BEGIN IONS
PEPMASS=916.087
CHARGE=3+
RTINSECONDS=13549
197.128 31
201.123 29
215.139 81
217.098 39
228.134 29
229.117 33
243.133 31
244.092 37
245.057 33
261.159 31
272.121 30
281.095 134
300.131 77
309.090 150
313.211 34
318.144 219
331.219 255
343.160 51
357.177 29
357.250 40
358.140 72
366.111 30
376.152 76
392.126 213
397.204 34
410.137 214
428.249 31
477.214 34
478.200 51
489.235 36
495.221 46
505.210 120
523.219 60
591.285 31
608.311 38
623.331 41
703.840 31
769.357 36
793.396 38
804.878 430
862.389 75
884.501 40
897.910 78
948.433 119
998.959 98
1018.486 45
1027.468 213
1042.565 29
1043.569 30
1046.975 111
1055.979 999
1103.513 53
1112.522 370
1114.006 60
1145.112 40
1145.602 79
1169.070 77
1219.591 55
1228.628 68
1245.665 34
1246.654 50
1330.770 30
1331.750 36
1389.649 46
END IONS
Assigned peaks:
1055.979	y19²⁺
804.878	y13²⁺
1112.522	y20²⁺
331.219	y2
410.137	b3
392.126	b3-H2O
1027.468	y18²⁺
309.090	b2
281.095	a2
505.210	b4-H2O
948.433	y16²⁺
1046.975	y19-H2O²⁺
998.959	y17²⁺
215.139	internal TL
897.910	y15²⁺
1169.070	y21²⁺
376.152	internal C[Carboxymethyl]TL
862.389	y14²⁺
358.140	internal C[Carboxymethyl]TL-H2O
1228.628	y10-NH3
523.219	b4
1219.591	y22²⁺
1103.513	y20-H2O²⁺
1389.649	y11-NH3
1018.486	y8-NH3
623.331	y10²⁺
793.396	y6
489.235	internal C[Carboxymethyl]TLL
769.357	y12²⁺
397.204	y6²⁺
313.211	y2-H2O
1245.665	y10
703.840	y11²⁺
197.128	internal TL-H2O
243.133	internal LE
228.134	internal LGG
First choice: FC[Carboxymethyl]TLLGGTTADAMC[Carboxymethyl]PILEFEADRR
Match confidence: 99%
Chemical formula: C117H184N30O40S3
Intensity explained: 78%
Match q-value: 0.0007
Precursor neutral mass: 2745.239 Da
Stretches of unproven order: F1-C2, P15-E18, F19-D22

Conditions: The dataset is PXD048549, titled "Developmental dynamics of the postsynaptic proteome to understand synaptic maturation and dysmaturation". Organisms in this study: Callithrix jacchus and Mus musculus. Postsynaptic density purified by differential and sucrose gradient centrifugation; reduction, carboxymethylation, desalting, trypsin digestion; nano-LC C18 250 min gradient on Q Exactive HF-X, positive mode, top-10 data-dependent acquisition, label-free quantification. Conditions of this sample: health: normal; time: adult; extract: postsynaptic density fraction. The protein sample was treated with trypsin for digestion. The instrument in this experiment was Q Exactive HF-X; ions were fragmented by HCD.